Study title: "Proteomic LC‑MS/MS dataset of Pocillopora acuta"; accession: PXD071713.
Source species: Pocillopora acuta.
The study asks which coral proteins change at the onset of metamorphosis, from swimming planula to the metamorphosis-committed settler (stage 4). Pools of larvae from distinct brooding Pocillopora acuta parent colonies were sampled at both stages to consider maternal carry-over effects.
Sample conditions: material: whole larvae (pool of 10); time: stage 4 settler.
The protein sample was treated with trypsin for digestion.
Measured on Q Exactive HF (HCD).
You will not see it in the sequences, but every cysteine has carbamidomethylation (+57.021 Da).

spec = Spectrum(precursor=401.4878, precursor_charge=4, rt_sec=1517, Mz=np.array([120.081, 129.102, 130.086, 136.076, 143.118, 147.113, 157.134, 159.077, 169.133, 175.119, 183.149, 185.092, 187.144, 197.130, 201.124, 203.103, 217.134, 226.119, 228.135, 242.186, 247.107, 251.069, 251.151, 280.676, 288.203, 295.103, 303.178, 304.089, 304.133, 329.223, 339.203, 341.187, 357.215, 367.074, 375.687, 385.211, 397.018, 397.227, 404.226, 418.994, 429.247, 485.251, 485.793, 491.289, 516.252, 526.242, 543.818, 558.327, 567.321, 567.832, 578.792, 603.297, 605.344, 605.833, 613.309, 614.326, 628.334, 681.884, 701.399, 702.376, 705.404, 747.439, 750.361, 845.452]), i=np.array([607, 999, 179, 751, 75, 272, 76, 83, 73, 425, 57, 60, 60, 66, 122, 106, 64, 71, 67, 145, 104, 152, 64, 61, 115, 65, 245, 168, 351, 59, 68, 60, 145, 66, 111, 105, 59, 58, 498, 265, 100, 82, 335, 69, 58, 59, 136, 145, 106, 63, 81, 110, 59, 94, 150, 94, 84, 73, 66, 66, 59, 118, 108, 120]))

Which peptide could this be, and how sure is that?
LKDLYIRPSITQR 99%

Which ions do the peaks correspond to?
136.076 is immonium Y, 175.119 is y1, 242.186 is b2, 303.178 is y2, 329.223 is a3, 339.203 is b3-H2O, 357.215 is b3, 397.227 is p-NH3^4, 404.226 is y3, 429.247 is y7^2, 485.793 is y8^2, 543.818 is b9^2, 558.327 is y9-H2O^2, 567.321 is y9^2, 701.399 is y6

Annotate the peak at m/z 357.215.
The peak at m/z 357.215 is b3: the first 3 residues (LKD), charge 1+.